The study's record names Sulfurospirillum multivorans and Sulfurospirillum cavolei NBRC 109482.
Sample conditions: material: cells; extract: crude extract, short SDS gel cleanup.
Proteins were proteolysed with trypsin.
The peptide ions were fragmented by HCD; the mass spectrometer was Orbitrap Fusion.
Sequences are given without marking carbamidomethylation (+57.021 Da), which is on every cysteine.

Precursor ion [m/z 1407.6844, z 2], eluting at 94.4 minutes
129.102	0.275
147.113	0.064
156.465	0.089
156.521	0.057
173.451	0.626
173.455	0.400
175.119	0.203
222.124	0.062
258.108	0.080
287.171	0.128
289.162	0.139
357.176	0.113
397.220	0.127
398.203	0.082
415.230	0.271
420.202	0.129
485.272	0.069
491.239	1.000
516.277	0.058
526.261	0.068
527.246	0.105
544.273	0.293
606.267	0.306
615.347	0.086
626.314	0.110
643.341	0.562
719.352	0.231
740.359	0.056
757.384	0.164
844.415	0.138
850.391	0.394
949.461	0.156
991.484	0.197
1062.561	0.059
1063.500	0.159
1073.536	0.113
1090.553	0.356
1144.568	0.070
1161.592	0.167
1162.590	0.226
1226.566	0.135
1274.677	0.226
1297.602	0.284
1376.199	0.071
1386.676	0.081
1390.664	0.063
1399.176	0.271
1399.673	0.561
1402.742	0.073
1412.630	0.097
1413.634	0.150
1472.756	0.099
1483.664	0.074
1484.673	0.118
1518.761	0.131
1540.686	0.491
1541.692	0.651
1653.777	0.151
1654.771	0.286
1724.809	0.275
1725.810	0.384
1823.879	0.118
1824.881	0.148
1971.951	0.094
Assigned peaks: y1 +R 175.119, y2 +N 289.162, y3 +M 420.202, y4 +A 491.239, y5 +D 606.267, y6 +L 719.352, y7 +M 850.391, y8 +V 949.461, y9 +N 1063.500, y10 +Y 1226.566, y11 +A 1297.602, y12 +D 1412.630, y13 +A 1483.664, y14 +G 1540.686, y15 +L 1653.777, y16 +A 1724.809, y17 +V 1823.879, b3 +TGK 287.171, b4 +Q 415.230, b5 +E 544.273, b6 +V 643.341, b7 +N 757.384, b8 +S 844.415, b9 +F 991.484, b10 +V 1090.553, b11 +A 1161.592, b12 +L 1274.677, b14 +GA 1402.742, b4-H2O 397.220, b4-NH3 398.203, b5-H2O 526.261, b5-NH3 527.246, b6-NH3 626.314, b7-NH3 740.359, b10-NH3 1073.536, b11-NH3 1144.568, a5 516.277, a6 615.347, a10 1062.561, precursor-NH3²⁺ 1399.176, internal-QE 258.108, internal-QEV 357.176, internal-KQEV 485.272, b11+i 1162.590, precursor-NH3²⁺+i 1399.673, y12+i 1413.634, y13+i 1484.673, y14+i 1541.692, y15+i 1654.771, y16+i 1725.810, y17+i 1824.881
Likeliest peptide: TGKQEVNSFVALGADAYNVMLDAMNR
Posterior probability: 0.99
PTMs: none; Theoretical neutral mass: 2813.3476 Da; Mass error: +2.3 ppm; Bond coverage: 23 of 25; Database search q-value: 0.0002; Source protein: Amino acid ABC transporter, amino acid-binding protein LivJ/LivK-like (SMUL_0639, A0AA86AKH8); Residues: 290-315; Precursor neutral mass: 2813.354 Da; Residues whose order the peaks leave open: T1-K3